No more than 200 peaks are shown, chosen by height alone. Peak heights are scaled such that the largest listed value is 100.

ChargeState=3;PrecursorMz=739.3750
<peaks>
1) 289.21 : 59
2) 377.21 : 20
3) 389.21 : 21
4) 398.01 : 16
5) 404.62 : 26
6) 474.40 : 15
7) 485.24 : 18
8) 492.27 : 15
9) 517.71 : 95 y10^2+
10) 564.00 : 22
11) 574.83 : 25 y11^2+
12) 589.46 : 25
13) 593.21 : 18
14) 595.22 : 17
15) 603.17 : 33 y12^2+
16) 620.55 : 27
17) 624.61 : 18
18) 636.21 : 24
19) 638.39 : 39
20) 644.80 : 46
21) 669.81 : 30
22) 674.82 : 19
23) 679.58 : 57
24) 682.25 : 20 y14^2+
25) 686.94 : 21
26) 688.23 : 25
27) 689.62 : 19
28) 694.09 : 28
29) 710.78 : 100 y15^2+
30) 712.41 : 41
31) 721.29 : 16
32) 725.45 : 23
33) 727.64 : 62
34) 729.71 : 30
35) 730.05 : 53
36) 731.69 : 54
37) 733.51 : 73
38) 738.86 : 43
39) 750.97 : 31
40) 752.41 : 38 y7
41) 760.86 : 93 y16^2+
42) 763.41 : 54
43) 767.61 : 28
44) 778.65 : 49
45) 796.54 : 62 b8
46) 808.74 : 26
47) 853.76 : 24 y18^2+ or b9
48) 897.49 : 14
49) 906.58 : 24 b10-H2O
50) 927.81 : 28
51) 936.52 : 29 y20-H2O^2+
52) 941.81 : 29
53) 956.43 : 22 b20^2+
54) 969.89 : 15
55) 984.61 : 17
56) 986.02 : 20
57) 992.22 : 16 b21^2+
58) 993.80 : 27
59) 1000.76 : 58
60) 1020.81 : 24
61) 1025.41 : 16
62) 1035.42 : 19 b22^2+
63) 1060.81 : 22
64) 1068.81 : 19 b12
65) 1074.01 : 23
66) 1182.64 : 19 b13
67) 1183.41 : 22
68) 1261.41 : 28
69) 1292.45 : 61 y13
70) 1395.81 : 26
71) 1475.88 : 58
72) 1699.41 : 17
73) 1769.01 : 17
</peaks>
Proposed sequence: IVNIASVVGASGNPGQANYVASK, good, 90%
Chemical formula: C96H158N28O32 | Share of listed intensity explained: 30% | Backbone bonds with an ion: 11 of 22 | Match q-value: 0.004 | Source protein: 3-oxoacyl-[acyl-carrier-protein] reductase (fabG, A0A975GUB5) | Position in protein: 138-160 | Observed mass: 2215.103 Da

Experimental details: organism=Desulfonema magnum str. Montpellier. Conditions of this sample: material: cells; medium: 3-phenylpropanoate; extract: whole-cell lysate, in-solution tryptic digest (shotgun). The protein sample was treated with trypsin for digestion. The instrument was Bruker Daltonics amaZon series. Fragment masses are of low resolution, good to about 0.5 m/z.